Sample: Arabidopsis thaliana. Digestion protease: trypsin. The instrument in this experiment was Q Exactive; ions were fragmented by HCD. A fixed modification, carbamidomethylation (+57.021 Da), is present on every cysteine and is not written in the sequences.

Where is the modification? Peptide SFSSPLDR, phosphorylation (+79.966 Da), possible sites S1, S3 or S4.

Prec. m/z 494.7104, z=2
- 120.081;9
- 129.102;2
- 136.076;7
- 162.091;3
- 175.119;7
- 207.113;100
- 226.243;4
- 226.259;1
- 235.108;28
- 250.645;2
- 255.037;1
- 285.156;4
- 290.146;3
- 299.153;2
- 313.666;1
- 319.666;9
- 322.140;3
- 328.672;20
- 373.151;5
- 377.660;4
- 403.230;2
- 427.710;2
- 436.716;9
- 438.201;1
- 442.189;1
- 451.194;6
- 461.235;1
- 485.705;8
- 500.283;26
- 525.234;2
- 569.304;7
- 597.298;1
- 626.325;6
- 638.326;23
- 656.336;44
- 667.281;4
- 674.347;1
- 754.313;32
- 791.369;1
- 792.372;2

Ion evidence (b3 at 322.140 and y5 at 667.281) fits S4, not S3. With the modification on S4 there is a fit to b2 at 235.108, y7 2+ at 451.194 and y6 at 754.313; with it on S1 there is not. The modification is placed on S4, which gives SFSS(ph)PLDR.

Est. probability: 0.99
Annotated peaks: 120.081: immonium F | 175.119: y1 | 207.113: a2 | 235.108: b2 | 250.645: y4 2+ | 255.037: int(SS(ph)) | 285.156: y5-H3PO4 2+ | 290.146: y2 | 322.140: b3 | 328.672: y6-H3PO4 2+ | 377.660: y6 2+ | 403.230: y3 | 442.189: y7-H2O 2+ | 451.194: y7 2+ | 485.705: p-H2O 2+ | 500.283: y4 | 569.304: y5-H3PO4 | 656.336: y6-H3PO4 | 667.281: y5 | 754.313: y6